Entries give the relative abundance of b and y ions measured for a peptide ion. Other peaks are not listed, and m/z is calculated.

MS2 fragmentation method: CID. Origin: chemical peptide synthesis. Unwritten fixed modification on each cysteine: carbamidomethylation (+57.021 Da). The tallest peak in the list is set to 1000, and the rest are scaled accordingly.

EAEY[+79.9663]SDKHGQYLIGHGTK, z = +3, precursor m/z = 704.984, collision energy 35
248.160 (30) "y2"
305.182 (110) "y3"
306.677 (20) "y6^2"
330.130 (30) "b3"
363.219 (40) "y7^2"
442.241 (130) "y4"
444.751 (110) "y8^2"
499.262 (560) "y5"
508.780 (40) "y9^2"
520.690 (20) "b8^2"
537.291 (310) "y10^2"
549.200 (40) "b9^2"
573.159 (40) "b4"
605.820 (520) "y11^2"
612.346 (790) "y6"
613.230 (230) "b10^2"
660.191 (450) "b5"
669.867 (1000) "y12^2"
694.761 (120) "b11^2"
725.430 (400) "y7"
727.381 (140) "y13^2"
751.303 (90) "b12^2"
770.897 (630) "y14^2"
775.218 (90) "b6"
807.845 (150) "b13^2"
836.356 (20) "b14^2"
888.494 (550) "y8"
892.412 (460) "y15^2"
903.313 (20) "b7"
904.886 (110) "b15^2"
933.396 (40) "b16^2"
956.933 (360) "y16^2"
983.920 (250) "b17^2"
992.452 (80) "y17^2"
1016.552 (80) "y9"
1073.574 (210) "y10"
1210.633 (20) "y11"

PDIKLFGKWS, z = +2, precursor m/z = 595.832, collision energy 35
213.087 (140) "b2"
292.129 (110) "y2"
312.661 (10) "y5^2"
326.171 (100) "b3"
386.224 (10) "b7^2"
420.224 (30) "y3"
433.250 (20) "y7^2"
450.271 (60) "b8^2"
454.266 (80) "b4"
477.246 (120) "y4"
489.792 (470) "y8^2"
543.311 (1000) "b9^2"
547.306 (50) "y9^2"
567.350 (630) "b5"
624.314 (120) "y5"
714.419 (120) "b6"
737.398 (150) "y6"
771.440 (60) "b7"
865.493 (90) "y7"
899.535 (220) "b8"
978.577 (110) "y8"
1093.604 (20) "y9"

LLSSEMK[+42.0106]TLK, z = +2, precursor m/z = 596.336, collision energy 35
227.175 (230) "b2"
260.197 (20) "y2"
314.207 (40) "b3"
361.245 (80) "y3"
401.239 (20) "b4"
416.218 (10) "b7^2"
439.736 (30) "y7^2"
466.742 (20) "b8^2"
483.252 (150) "y8^2"
523.284 (20) "b9^2"
530.282 (90) "b5"
531.350 (110) "y4"
539.794 (110) "y9^2"
661.323 (30) "b6"
662.391 (120) "y5"
791.433 (80) "y6"
831.428 (50) "b7"
878.465 (120) "y7"
932.476 (30) "b8"
965.497 (1000) "y8"
1045.560 (110) "b9"
1078.581 (30) "y9"

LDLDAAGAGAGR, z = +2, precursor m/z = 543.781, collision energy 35
175.119 (20) "y1"
229.118 (130) "b2"
232.140 (90) "y2"
303.178 (80) "y3"
342.202 (80) "b3"
360.199 (520) "y4"
429.725 (270) "y10^2"
431.236 (180) "y5"
457.229 (190) "b4"
487.239 (30) "y11^2"
488.258 (1000) "y6"
528.266 (290) "b5"
559.295 (650) "y7"
599.304 (480) "b6"
630.332 (350) "y8"
656.325 (110) "b7"
727.362 (320) "b8"
745.359 (390) "y9"
784.384 (50) "b9"
855.421 (90) "b10"
858.443 (270) "y10"
912.442 (20) "b11"
973.470 (40) "y11"

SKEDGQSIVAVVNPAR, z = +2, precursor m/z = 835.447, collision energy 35
343.209 (220) "y3"
345.177 (60) "b3"
457.252 (440) "y4"
460.204 (240) "b4"
513.309 (20) "y10^2"
517.225 (30) "b5"
556.320 (560) "y5"
557.791 (80) "b11^2"
645.284 (230) "b6"
655.389 (540) "y6"
663.362 (30) "y13^2"
664.346 (10) "b13^2"
712.873 (10) "b14^2"
726.426 (980) "y7"
727.884 (220) "y14^2"
732.316 (110) "b7"
791.931 (120) "y15^2"
825.494 (1000) "y8"
845.400 (100) "b8"
938.578 (400) "y9"
944.468 (360) "b9"
1015.505 (230) "b10"
1025.610 (810) "y10"
1114.574 (360) "b11"
1153.669 (130) "y11"
1210.690 (620) "y12"
1213.642 (360) "b12"
1325.717 (260) "y13"
1327.685 (190) "b13"
1454.760 (280) "y14"
1495.775 (70) "b15"